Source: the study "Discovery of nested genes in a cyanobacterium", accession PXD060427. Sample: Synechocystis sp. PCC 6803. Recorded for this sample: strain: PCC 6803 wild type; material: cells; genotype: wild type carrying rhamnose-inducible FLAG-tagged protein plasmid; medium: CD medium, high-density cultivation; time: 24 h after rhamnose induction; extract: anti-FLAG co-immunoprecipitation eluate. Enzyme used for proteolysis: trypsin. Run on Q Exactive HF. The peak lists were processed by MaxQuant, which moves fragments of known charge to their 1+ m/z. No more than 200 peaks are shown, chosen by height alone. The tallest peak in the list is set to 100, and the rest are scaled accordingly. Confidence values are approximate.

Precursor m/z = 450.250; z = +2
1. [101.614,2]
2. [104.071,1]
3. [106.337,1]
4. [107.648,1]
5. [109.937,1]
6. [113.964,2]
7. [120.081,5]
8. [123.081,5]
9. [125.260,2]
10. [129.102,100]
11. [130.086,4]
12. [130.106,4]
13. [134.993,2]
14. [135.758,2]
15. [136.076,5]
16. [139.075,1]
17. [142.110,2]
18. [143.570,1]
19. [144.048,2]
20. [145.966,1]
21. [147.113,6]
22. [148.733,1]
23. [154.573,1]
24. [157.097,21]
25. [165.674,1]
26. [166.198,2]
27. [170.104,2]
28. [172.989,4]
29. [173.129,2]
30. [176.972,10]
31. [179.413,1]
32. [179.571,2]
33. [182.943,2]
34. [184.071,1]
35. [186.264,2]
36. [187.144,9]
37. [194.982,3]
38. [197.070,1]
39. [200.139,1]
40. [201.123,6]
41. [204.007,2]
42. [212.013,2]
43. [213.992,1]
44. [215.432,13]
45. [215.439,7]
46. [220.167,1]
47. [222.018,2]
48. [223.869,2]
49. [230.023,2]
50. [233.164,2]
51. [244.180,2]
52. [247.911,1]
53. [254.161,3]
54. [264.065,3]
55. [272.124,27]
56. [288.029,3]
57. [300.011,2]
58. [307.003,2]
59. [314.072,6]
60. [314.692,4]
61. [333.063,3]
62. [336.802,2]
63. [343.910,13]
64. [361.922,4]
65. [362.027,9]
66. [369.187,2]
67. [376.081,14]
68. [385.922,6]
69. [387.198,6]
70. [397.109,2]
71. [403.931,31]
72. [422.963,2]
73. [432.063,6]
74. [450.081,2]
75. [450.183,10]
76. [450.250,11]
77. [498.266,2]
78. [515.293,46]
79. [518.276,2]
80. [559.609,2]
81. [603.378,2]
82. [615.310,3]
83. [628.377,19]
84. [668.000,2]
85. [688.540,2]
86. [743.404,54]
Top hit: GVDLPRDK
Confidence: 90%
Chemical formula: C38H66N12O13
Theoretical neutral mass: 898.4872 Da
Matched intensity: 54%
Backbone bonds with an ion: 4 of 7
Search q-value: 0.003
From protein: Small ribosomal subunit protein uS13 (rpsM, P73299)
Residues: 6-13
Observed mass: 898.485 Da
Order not fixed by the main ion series: G1-V2, P5-D7
Peak labels: y1 (147.11); y4 (515.29); y5 (628.38); y5++ (314.69); y6 (743.40); b2 (157.10); b3 (272.12); y1-NH3 (130.09); y4-NH3 (498.27); a2 (129.10); prec++ (450.25); int PR (254.16); int PRD (369.19); a2 isotope (130.11)